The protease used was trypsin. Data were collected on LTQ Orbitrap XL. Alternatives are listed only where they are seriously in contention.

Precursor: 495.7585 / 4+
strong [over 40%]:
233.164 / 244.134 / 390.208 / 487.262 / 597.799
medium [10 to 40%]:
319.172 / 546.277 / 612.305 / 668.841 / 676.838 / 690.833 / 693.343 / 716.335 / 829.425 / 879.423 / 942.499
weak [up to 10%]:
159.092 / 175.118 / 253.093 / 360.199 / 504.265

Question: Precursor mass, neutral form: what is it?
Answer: 1979.005 Da, which is the difference m/z − 1.00728 multiplied by 4.

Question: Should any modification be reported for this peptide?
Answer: No.

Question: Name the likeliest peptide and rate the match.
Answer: MRADLEIIHDWIPAGSR
ID confidence: secure
Alternatives: nothing close

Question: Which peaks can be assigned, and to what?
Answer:
| m/z | ion |
|---|---|
| 597.799 | b10(2+) |
| 487.262 | y5 |
| 244.134 | y5(2+) |
| 390.208 | y4 |
| 942.499 | b8 |
| 319.172 | y3 |
| 690.833 | b11(2+) |
| 829.425 | b7 |
| 716.335 | b6 |
| 253.093 | HD internal |
| 175.118 | y1 |
| 159.092 | imm. W |

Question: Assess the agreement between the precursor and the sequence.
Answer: The computed m/z is 495.7585; the error is therefore +0.1 ppm.

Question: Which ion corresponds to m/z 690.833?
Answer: At m/z 690.833: b11(2+), corresponding to the first 11 residues (MRADLEIIHDW), charge 2+.

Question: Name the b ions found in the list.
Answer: b6, b7, b8, b10 and b11.